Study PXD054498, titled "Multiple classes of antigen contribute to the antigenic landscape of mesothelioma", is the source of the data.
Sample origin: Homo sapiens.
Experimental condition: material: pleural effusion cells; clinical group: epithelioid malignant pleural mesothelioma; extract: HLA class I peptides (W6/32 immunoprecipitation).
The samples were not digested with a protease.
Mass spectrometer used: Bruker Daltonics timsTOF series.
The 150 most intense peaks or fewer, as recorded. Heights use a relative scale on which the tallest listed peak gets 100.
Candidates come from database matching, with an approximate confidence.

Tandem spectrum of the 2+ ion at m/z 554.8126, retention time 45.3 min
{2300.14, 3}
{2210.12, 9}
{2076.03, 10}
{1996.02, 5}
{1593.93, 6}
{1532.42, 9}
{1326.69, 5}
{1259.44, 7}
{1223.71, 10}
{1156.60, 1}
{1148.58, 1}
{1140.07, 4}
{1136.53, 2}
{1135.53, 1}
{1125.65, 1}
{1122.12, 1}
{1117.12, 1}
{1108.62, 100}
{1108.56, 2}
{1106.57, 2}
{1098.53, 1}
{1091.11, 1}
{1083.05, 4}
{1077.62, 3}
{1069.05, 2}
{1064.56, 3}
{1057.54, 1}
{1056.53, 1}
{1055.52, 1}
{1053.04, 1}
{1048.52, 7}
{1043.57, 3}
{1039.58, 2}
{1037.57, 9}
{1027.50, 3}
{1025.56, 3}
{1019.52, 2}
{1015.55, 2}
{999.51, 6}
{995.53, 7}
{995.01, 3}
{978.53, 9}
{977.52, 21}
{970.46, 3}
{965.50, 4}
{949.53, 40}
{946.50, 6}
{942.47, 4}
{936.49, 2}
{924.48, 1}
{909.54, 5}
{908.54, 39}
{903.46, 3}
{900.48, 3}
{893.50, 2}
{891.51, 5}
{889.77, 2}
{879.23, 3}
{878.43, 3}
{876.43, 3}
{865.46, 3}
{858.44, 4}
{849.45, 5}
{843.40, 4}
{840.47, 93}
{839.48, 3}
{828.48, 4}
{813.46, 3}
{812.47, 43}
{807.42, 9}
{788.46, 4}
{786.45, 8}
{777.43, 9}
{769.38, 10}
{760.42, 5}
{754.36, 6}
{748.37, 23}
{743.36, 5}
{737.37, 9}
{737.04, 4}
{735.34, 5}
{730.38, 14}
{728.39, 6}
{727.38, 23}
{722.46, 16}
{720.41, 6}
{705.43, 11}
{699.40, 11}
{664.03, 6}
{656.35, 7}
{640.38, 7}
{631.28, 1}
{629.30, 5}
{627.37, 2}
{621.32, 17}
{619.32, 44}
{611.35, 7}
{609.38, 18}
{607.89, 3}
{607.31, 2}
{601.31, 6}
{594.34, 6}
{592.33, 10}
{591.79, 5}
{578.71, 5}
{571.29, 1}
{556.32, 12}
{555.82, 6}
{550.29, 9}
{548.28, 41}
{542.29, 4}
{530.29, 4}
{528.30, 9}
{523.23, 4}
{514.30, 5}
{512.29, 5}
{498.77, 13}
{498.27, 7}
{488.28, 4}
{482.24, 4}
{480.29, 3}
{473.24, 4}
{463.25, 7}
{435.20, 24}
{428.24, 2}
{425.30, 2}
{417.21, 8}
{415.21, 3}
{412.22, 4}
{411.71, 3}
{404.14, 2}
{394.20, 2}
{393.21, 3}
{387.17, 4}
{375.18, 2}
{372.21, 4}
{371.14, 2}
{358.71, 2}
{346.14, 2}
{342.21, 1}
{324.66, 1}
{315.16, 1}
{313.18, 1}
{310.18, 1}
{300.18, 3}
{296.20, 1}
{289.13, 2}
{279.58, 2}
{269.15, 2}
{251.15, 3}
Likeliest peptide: AEWLRALHL
Chance of being right: 99%
Elemental formula: C52H81N15O12; Calculated mass: 1107.6189 Da; Precursor error: -7.4 ppm; Source protein: Arf-GAP with Rho-GAP domain, ANK repeat and PH domain-containing protein 1 (ARAP1, Q96P48); Organism: Homo sapiens; Measured neutral mass: 1107.611 Da; Order taken from the database: none
Fragment assignments:
251.15,y2-H2O
269.15,y2
387.17,b3
412.22,b7-NH3^2
482.24,b4-H2O
609.38,y5
656.35,b5
699.40,a6
705.43,y6-NH3
722.46,y6
727.38,b6
728.39,b6 isotope
812.47,a7
840.47,b7
891.51,y7-NH3
908.54,y7
909.54,y7 isotope
949.53,a8
977.52,b8
978.53,b8 isotope
1037.57,y8
1108.62,prec